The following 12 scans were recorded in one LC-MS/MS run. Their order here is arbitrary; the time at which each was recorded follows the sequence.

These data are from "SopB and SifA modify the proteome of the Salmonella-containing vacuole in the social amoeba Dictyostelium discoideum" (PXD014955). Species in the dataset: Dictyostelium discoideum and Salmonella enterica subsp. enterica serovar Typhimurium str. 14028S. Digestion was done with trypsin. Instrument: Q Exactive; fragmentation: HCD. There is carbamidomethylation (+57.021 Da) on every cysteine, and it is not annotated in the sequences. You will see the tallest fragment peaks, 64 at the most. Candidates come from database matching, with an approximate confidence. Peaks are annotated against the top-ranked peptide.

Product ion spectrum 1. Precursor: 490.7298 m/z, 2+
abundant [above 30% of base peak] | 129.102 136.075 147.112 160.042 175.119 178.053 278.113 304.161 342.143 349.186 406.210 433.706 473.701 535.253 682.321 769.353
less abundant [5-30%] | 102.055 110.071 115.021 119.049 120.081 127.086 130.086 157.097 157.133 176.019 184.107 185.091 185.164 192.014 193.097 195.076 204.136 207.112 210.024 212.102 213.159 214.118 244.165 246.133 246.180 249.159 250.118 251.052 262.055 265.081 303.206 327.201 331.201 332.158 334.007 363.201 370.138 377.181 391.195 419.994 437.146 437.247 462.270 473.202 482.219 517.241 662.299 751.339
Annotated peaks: [(147.112, "y1 +K"), (246.180, "y2 +V"), (406.210, "y3 +C"), (535.253, "y4 +E"), (682.321, "y5 +F"), (769.353, "y6 +S"), (433.706, "y7²⁺ +P"), (212.102, "b2 +NP"), (129.102, "y1-H2O"), (130.086, "y1-NH3"), (517.241, "y4-H2O"), (751.339, "y6-H2O"), (195.076, "b2-NH3"), (184.107, "a2"), (482.219, "p-NH3²⁺"), (332.158, "int(PSF)"), (437.146, "int(FEC)"), (102.055, "imm(E)"), (120.081, "imm(F)")]
Candidates, best first:
1. NPSFECVK [99%]
Recorded at 7.8 min

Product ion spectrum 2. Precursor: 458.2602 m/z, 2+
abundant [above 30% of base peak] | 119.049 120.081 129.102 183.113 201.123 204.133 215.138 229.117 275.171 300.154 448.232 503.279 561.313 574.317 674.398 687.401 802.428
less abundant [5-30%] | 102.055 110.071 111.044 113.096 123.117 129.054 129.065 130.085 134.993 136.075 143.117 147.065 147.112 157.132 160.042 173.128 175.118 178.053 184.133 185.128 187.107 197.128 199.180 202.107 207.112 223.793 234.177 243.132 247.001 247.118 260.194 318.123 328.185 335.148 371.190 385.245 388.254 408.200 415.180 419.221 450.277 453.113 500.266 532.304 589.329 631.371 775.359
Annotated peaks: [(147.112, "y1 +K"), (204.133, "y2 +G"), (275.171, "y3 +A"), (388.254, "y4 +I"), (503.279, "y5 +D"), (574.317, "y6 +A"), (687.401, "y7 +L"), (802.428, "y8 +D"), (229.117, "b2 +ID"), (129.102, "y1-H2O"), (130.085, "y1-NH3"), (187.107, "y2-NH3"), (201.123, "a2"), (129.065, "int(AG)"), (157.132, "int(LA-CO)"), (185.128, "int(LA)"), (300.154, "int(DLA)"), (371.190, "int(ADIA)"), (415.180, "int(DLAD)")]
Candidates, best first:
1. IDLADIAGK [99%]
Recorded at 13.8 min

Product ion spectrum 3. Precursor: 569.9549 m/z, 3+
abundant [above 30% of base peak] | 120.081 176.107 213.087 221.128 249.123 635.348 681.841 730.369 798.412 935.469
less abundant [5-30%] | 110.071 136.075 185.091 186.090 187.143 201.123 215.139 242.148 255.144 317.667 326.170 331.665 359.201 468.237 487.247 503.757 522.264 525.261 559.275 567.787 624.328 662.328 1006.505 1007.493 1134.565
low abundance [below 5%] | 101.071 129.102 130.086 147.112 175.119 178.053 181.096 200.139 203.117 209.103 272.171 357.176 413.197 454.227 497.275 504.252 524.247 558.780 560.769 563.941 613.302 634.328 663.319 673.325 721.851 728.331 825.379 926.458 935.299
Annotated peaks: [(175.119, "y1 +R"), (272.171, "y2 +P"), (359.201, "y3 +S"), (522.264, "y4 +Y"), (635.348, "y5 +I"), (798.412, "y6 +Y"), (935.469, "y7 +H"), (468.237, "y7²⁺"), (1006.505, "y8 +A"), (503.757, "y8²⁺"), (1134.565, "y9 +Q"), (567.787, "y9²⁺"), (624.328, "y10²⁺ +I"), (681.841, "y11²⁺ +D"), (730.369, "y12²⁺ +P"), (487.247, "y12³⁺"), (249.123, "b2 +FT"), (255.144, "y2-NH3"), (504.252, "y4-H2O"), (558.780, "y9-H2O²⁺"), (559.275, "y9-NH3²⁺"), (673.325, "y11-NH3²⁺"), (721.851, "y12-NH3²⁺"), (221.128, "a2"), (185.091, "int(SP)"), (209.103, "int(AH)"), (213.087, "int(PD)"), (242.148, "int(IQ)"), (326.170, "int(PDI)"), (357.176, "int(DIQ)"), (454.227, "int(PDIQ)"), (525.261, "int(PDIQA)"), (662.328, "int(PDIQAH)"), (101.071, "imm(Q)"), (110.071, "imm(H)"), (120.081, "imm(F)"), (136.075, "imm(Y)")]
Candidates, best first:
1. FTPDIQAHYIYSPR [99%]
Recorded at 13.8 min

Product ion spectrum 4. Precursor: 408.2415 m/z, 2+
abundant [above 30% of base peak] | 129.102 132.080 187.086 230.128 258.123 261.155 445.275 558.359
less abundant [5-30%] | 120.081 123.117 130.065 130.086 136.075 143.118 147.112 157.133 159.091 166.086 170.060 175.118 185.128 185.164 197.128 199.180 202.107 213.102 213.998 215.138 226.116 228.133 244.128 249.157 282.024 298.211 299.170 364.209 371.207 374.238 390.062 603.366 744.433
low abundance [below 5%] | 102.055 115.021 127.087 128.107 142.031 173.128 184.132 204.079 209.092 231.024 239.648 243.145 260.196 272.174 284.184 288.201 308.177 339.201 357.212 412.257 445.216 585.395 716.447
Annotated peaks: [(147.112, "y1 +K"), (261.155, "y2 +N"), (374.238, "y3 +I"), (445.275, "y4 +A"), (558.359, "y5 +L"), (744.433, "y6 +W"), (258.123, "b2 +AW"), (371.207, "b3 +L"), (129.102, "y1-H2O"), (130.086, "y1-NH3"), (243.145, "y2-H2O"), (244.128, "y2-NH3"), (357.212, "y3-NH3"), (364.209, "y6-NH3²⁺"), (230.128, "a2"), (157.133, "int(LA-CO)"), (185.128, "int(LA)"), (228.133, "int(IN)"), (298.211, "int(LAI)"), (299.170, "int(AIN)"), (412.257, "int(LAIN)"), (159.091, "imm(W)")]
Candidates, best first:
1. AWLAINK [99%]
Recorded at 11.8 min

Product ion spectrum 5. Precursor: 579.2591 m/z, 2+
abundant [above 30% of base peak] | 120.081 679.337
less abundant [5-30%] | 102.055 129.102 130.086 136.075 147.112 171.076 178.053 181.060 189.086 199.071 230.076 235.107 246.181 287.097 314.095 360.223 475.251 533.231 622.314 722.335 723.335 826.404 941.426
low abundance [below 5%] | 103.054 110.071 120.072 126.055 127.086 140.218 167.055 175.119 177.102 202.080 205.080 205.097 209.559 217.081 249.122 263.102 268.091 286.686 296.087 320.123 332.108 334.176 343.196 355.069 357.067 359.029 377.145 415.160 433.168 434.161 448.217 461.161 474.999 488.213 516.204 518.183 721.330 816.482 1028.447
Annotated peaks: [(147.112, "y1 +K"), (246.181, "y2 +V"), (360.223, "y3 +N"), (475.251, "y4 +D"), (622.314, "y5 +F"), (679.337, "y6 +G"), (826.404, "y7 +F"), (941.426, "y8 +D"), (217.081, "b2 +ES"), (332.108, "b3 +D"), (129.102, "y1-H2O"), (130.086, "y1-NH3"), (343.196, "y3-NH3"), (199.071, "b2-H2O"), (314.095, "b3-H2O"), (461.161, "b4-H2O"), (518.183, "b5-H2O"), (102.055, "a1"), (189.086, "a2"), (177.102, "int(FG-CO)"), (202.080, "int(DN-CO)"), (205.097, "int(FG)"), (230.076, "int(DN)"), (235.107, "int(DF-CO)"), (263.102, "int(DF)"), (320.123, "int(DFG)"), (377.145, "int(FDN)"), (120.081, "imm(F)")]
Candidates, best first:
1. ESDFGFDNVK [99%]
Recorded at 12.5 min

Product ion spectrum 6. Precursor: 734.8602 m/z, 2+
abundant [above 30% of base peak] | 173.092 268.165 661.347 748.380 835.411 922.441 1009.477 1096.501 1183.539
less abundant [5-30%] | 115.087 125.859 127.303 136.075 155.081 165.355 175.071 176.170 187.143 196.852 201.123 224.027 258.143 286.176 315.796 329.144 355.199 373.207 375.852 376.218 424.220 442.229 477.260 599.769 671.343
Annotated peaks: [(376.218, "y3 +TQK"), (477.260, "y4 +T"), (661.347, "y6 +PS"), (748.380, "y7 +S"), (835.411, "y8 +S"), (922.441, "y9 +S"), (1009.477, "y10 +S"), (1096.501, "y11 +S"), (1183.539, "y12 +S"), (173.092, "b2 +AT"), (286.176, "b3 +I"), (373.207, "b4 +S"), (258.143, "y2-NH3"), (155.081, "b2-H2O"), (268.165, "b3-H2O"), (355.199, "b4-H2O"), (442.229, "b5-H2O"), (175.071, "int(SS)"), (201.123, "int(IS)")]
Candidates, best first:
1. ATISSSSSSPSTTQK [99%]
Recorded at 5.0 min

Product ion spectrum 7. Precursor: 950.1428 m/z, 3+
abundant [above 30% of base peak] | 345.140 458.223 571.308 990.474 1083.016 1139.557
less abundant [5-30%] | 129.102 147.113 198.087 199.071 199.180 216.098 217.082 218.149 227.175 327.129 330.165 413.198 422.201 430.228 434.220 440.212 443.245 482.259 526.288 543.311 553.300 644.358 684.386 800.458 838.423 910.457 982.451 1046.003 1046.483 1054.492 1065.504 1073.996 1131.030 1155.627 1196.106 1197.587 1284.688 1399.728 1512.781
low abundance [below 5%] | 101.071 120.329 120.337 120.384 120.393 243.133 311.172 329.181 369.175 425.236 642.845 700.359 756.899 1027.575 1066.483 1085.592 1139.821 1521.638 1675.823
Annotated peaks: [(147.113, "y1 +K"), (218.149, "y2 +A"), (434.220, "y4 +SE"), (644.358, "y6 +PI"), (800.458, "y7 +R"), (1027.575, "y9 +NI"), (1155.627, "y11 +AG"), (1284.688, "y12 +E"), (642.845, "y12²⁺"), (1399.728, "y13 +D"), (700.359, "y13²⁺"), (1512.781, "y14 +L"), (756.899, "y14²⁺"), (1675.823, "y15 +Y"), (838.423, "y15²⁺"), (910.457, "y17²⁺ +GS"), (990.474, "y18²⁺ +C"), (1054.492, "y19²⁺ +Q"), (1083.016, "y20²⁺ +G"), (1139.557, "y21²⁺ +L"), (1196.106, "y22²⁺ +I"), (216.098, "b3 +GAS"), (345.140, "b4 +E"), (458.223, "b5 +I"), (571.308, "b6 +I"), (684.386, "b7 +L"), (129.102, "y1-H2O"), (329.181, "y3-H2O"), (330.165, "y3-NH3"), (1046.003, "y19-NH3²⁺"), (1073.996, "y20-H2O²⁺"), (1131.030, "y21-NH3²⁺"), (198.087, "b3-H2O"), (327.129, "b4-H2O"), (440.212, "b5-H2O"), (553.300, "b6-H2O"), (101.071, "a2"), (430.228, "a5"), (543.311, "a6"), (199.071, "int(SE-H2O)"), (199.180, "int(II-CO)"), (217.082, "int(SE)"), (227.175, "int(II)"), (243.133, "int(EI)"), (443.245, "int(SEII)")]
Candidates, best first:
1. GASEIILGQCGSYLDEAGNIRPISEAK [99%]
Recorded at 17.5 min

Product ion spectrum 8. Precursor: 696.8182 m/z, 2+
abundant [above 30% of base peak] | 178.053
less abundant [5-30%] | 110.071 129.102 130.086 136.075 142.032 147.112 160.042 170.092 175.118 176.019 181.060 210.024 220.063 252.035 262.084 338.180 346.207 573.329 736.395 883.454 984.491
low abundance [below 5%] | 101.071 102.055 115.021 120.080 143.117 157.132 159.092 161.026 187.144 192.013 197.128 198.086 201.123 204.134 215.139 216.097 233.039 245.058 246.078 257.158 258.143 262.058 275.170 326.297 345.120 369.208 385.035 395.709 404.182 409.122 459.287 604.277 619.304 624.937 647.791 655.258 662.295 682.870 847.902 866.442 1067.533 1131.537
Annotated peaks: [(147.112, "y1 +K"), (275.170, "y2 +Q"), (346.207, "y3 +A"), (459.287, "y4 +L"), (573.329, "y5 +N"), (736.395, "y6 +Y"), (883.454, "y7 +F"), (984.491, "y8 +T"), (1131.537, "y9 +M(+15.99)"), (262.084, "b2 +NM(+15.99)"), (409.122, "b3 +M(+15.99)"), (129.102, "y1-H2O"), (130.086, "y1-NH3"), (257.158, "y2-H2O"), (258.143, "y2-NH3"), (866.442, "y7-NH3"), (198.086, "b2-CH4SO"), (245.058, "b2-NH3"), (345.120, "b3-CH4SO"), (101.071, "imm(Q)"), (120.080, "imm(F)"), (136.075, "imm(Y)")]
Candidates, best first:
1. NM(+15.99)M(+15.99)TFYNLAQK [99%]
Recorded at 11.6 min

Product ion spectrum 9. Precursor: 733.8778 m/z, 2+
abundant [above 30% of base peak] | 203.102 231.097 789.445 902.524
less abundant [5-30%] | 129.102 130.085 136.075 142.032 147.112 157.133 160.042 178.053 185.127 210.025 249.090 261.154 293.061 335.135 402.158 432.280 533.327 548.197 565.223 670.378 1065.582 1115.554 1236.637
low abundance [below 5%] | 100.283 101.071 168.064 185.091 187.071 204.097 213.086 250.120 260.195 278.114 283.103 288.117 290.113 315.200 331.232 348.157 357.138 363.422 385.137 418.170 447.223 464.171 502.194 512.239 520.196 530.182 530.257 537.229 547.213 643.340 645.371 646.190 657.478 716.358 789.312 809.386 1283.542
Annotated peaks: [(147.112, "y1 +K"), (260.195, "y2 +L"), (331.232, "y3 +A"), (432.280, "y4 +T"), (533.327, "y5 +T"), (789.445, "y8 +GAQ"), (902.524, "y9 +I"), (1065.582, "y10 +Y"), (1236.637, "y12 +GN"), (231.097, "b2 +TE"), (288.117, "b3 +G"), (402.158, "b4 +N"), (565.223, "b5 +Y"), (129.102, "y1-H2O"), (130.085, "y1-NH3"), (213.086, "b2-H2O"), (385.137, "b4-NH3"), (547.213, "b5-H2O"), (548.197, "b5-NH3"), (203.102, "a2"), (537.229, "a5"), (157.133, "int(AL-CO)"), (185.127, "int(AL)"), (187.071, "int(EG)"), (250.120, "int(NY-CO)"), (278.114, "int(NY)"), (335.135, "int(GNY)"), (101.071, "imm(Q)"), (136.075, "imm(Y)")]
Candidates, best first:
1. TEGNYIGAQTTALK [99%]
Recorded at 10.7 min

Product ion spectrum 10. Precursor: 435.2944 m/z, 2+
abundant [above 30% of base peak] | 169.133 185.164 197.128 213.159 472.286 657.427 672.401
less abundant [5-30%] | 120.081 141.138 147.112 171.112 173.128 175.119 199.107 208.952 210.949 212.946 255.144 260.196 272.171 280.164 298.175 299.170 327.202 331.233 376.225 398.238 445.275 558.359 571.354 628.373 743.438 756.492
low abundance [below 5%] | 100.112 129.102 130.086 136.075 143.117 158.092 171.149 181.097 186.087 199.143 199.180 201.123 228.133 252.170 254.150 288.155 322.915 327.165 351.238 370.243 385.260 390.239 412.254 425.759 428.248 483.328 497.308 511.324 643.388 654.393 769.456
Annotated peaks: [(147.112, "y1 +K"), (260.196, "y2 +L"), (331.233, "y3 +A"), (445.275, "y4 +N"), (558.359, "y5 +I"), (657.427, "y6 +V"), (756.492, "y7 +V"), (213.159, "b2 +LV"), (129.102, "y1-H2O"), (130.086, "y1-NH3"), (428.248, "y4-NH3"), (185.164, "a2"), (299.170, "int(INA)"), (327.202, "int(VIN)"), (398.238, "int(VINA)"), (412.254, "int(INAL)")]
Candidates, best first:
1. LVVINALK [99%]
Recorded at 12.6 min

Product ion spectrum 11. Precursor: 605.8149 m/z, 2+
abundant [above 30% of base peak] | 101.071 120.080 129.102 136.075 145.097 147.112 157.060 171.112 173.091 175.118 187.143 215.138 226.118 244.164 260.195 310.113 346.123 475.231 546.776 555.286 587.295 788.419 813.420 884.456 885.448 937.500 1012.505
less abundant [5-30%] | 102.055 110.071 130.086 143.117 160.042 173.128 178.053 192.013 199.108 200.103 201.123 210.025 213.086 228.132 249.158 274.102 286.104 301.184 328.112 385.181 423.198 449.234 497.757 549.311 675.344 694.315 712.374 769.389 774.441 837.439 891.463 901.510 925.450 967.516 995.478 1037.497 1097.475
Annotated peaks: [(175.118, "y1 +R"), (549.311, "y4 +INF"), (712.374, "y5 +Y"), (813.420, "y6 +T"), (884.456, "y7 +A"), (1012.505, "y8 +Q"), (555.286, "y9²⁺ +P"), (199.108, "b2 +TP"), (995.478, "y8-NH3"), (497.757, "y8-H2O²⁺"), (546.776, "y9-NH3²⁺"), (171.112, "a2"), (449.234, "int(ATYI)"), (101.071, "imm(Q)"), (120.080, "imm(F)"), (136.075, "imm(Y)")]
Candidates, best first:
1. TPQATYINFR [99%]
Recorded at 12.3 min

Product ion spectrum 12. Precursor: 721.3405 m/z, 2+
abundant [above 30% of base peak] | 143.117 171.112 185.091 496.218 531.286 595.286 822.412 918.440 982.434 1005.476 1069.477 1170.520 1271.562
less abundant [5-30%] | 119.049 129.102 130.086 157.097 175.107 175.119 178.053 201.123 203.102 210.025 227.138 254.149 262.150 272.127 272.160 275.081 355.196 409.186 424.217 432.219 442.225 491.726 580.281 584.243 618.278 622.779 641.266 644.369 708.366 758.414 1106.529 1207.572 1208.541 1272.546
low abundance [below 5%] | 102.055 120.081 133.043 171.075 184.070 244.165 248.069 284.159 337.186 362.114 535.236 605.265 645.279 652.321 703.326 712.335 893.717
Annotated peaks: [(175.119, "y1 +R"), (262.150, "y2 +S"), (409.186, "y3 +M(+15.99)"), (496.218, "y4 +S"), (595.286, "y5 +V"), (708.366, "y6 +I"), (822.412, "y7 +N"), (982.434, "y8 +C"), (491.726, "y8²⁺"), (1069.477, "y9 +S"), (535.236, "y9²⁺"), (1170.520, "y10 +T"), (1271.562, "y11 +T"), (171.112, "b2 +AV"), (272.160, "b3 +T"), (432.219, "y4-CH4SO"), (531.286, "y5-CH4SO"), (644.369, "y6-CH4SO"), (758.414, "y7-CH4SO"), (918.440, "y8-CH4SO"), (1005.476, "y9-CH4SO"), (1106.529, "y10-CH4SO"), (1207.572, "y11-CH4SO"), (254.149, "b3-H2O"), (355.196, "b4-H2O"), (442.225, "b5-H2O"), (143.117, "a2"), (244.165, "a3"), (712.335, "p-H2O²⁺"), (175.107, "int(TT-CO)"), (185.091, "int(TT-H2O)"), (201.123, "int(VT)"), (203.102, "int(TT)"), (248.069, "int(SC)"), (275.081, "int(CN)"), (362.114, "int(SCN)"), (133.043, "imm(C(cam))")]
Candidates, best first:
1. AVTTSCNIVSM(+15.99)SR [99%]
Recorded at 8.3 min